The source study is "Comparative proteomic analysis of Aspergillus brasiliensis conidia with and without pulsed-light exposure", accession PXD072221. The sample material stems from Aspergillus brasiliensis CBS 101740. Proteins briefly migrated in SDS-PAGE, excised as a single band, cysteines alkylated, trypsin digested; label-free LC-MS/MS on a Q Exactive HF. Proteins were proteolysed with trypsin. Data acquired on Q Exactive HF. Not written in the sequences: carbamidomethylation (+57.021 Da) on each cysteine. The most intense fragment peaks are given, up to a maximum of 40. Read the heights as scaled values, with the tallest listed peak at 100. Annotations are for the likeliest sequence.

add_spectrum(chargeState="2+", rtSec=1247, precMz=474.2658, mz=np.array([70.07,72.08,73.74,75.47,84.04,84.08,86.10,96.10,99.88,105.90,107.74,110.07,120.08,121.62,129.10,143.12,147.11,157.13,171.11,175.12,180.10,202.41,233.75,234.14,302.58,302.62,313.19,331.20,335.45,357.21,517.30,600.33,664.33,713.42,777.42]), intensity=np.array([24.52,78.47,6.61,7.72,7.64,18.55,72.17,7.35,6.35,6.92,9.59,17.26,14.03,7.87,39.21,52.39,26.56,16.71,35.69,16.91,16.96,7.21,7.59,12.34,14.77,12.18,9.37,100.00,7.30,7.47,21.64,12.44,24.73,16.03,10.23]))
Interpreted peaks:
  147.11 y1 +K
  234.14 y2 +S
  331.20 y3 +P
  517.30 y5 +SV
  664.33 y6 +M[Oxidation]
  777.42 y7 +L
  171.11 b2 +VA
  129.10 y1-18
  313.19 y3-18
  713.42 y7-64
  143.12 a2
  70.07 imm. P
  72.08 imm. V
  84.08 imm. K-17
  86.10 imm. L/I
Top candidate: VALM[Oxidation]SVPSK (confident)
Mods: oxidation on M4
Calculated mass: 946.5158 Da
Error: +1.4 ppm
Share of listed intensity explained: 72%
Backbone bonds with an ion: 6 of 8
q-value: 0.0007
Protein: Eukaryotic translation initiation factor 3 subunit B (PRT1, A0A1L9UT52)
Position in protein: 387-395
Precursor neutral mass: 946.517 Da